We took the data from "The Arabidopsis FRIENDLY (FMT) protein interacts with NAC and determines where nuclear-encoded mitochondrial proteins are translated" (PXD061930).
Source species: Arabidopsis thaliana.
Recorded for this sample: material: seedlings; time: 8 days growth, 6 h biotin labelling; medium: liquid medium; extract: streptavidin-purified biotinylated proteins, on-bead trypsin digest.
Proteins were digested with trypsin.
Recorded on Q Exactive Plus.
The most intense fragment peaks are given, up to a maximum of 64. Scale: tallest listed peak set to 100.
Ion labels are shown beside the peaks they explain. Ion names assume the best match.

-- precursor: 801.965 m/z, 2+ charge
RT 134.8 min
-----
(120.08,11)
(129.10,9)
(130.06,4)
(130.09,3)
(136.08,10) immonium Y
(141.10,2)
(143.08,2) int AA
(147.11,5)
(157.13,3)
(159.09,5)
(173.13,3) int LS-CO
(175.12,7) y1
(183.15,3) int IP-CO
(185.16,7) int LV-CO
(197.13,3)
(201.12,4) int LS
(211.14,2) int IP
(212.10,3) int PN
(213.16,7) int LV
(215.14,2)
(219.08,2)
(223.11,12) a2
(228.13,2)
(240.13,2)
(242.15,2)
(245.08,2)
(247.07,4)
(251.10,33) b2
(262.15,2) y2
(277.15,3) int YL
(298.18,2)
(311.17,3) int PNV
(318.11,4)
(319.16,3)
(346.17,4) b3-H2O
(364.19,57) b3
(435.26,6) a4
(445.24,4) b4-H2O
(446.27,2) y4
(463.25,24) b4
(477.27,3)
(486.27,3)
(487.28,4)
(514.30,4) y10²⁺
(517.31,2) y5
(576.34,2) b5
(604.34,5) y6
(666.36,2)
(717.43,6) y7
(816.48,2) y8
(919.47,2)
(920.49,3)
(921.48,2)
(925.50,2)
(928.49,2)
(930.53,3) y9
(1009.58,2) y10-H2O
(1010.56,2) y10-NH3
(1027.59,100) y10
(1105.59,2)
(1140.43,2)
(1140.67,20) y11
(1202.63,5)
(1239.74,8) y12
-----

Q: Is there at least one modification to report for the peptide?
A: No.

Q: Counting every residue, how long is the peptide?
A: Length: 15 residues.

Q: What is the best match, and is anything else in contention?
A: SYLVIPNVLSAAISR, 99%

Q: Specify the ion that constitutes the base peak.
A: m/z: 1027.59 | Ion: y10 | Description: the last 10 residues (PNVLSAAISR), charge 1+